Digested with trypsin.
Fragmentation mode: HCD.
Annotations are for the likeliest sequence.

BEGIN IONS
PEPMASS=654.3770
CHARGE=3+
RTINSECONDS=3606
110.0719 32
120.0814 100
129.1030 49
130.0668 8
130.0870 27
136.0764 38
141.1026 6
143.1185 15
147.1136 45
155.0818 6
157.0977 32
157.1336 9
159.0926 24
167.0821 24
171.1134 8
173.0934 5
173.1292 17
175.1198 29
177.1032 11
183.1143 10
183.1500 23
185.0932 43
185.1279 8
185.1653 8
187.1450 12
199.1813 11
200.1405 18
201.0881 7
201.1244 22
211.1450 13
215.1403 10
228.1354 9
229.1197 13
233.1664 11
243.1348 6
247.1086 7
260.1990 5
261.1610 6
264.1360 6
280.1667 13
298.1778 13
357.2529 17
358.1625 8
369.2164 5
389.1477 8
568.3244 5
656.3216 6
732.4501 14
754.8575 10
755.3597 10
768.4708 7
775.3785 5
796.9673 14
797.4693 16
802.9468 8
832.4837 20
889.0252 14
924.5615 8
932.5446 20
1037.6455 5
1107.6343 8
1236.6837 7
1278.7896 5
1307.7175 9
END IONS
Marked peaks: y1-H2O at 129.10, y1-NH3 at 130.09, y1 at 147.11, a2 at 157.10, b2-H2O at 167.08, b2 at 185.09, y2 at 260.20, b3-H2O at 280.17, b3 at 298.18, y3 at 357.25, b4 at 369.22, y13(2+) at 732.45, y7 at 768.47, y14(2+) at 796.97, y14(2+) 13C at 797.47, b15(2+) at 802.95, y15(2+) at 832.48, y16(2+) at 889.03, y8 at 924.56, y17(2+) at 932.54, y9 at 1037.65, y11 at 1278.79
Peptide candidates:
1. PSLAEGQQIIRPLSNPIK (almost certain, 99%)
PTMs: none; Molecular formula: C87H149N25O26; Calculated mass: 1960.1106 Da; Precursor error: -0.7 ppm; Intensity explained: 41%; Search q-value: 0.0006; Observed mass: 1960.109 Da